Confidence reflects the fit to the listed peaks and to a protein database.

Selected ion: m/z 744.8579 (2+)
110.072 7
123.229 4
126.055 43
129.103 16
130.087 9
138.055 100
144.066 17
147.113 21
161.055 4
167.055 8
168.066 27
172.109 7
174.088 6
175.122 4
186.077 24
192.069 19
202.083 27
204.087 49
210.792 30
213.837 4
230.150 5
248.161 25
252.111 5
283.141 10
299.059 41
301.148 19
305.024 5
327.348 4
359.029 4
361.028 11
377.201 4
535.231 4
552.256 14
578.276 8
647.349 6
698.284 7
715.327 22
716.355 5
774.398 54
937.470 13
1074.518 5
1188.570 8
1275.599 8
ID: NSVNHYPVSNETK [0.99]
Chemical formula: C63H97N19O23 | Monoisotopic mass: 1487.7005 Da | Mass error: +0.5 ppm | Share of listed intensity explained: 40% | Bond coverage: 9 of 12 | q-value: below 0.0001 | Organism: Bacillus subtilis | Neutral mass: 1487.701 Da | Order not shown by the fragments: N1-S2, P7-V8, S9-N10
Annotated peaks: 110.072: immonium H, 129.103: y1-H2O, 130.087: y1-NH3, 147.113: y1, 174.088: a2, 202.083: b2, 230.150: y2-H2O, 248.161: y2, 283.141: b3-H2O, 301.148: b3, 377.201: y3, 535.231: b5-NH3, 552.256: b5, 578.276: y5, 698.284: b6-NH3, 715.327: b6, 774.398: y7, 937.470: y8, 1074.518: y9, 1188.570: y10

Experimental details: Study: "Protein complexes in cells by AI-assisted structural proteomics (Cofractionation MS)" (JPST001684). The sample was prepared from Bacillus subtilis subsp. subtilis str. 168. Conditions of this sample: strain: 168. Digestion protease: trypsin. The instrument in this experiment was Q Exactive.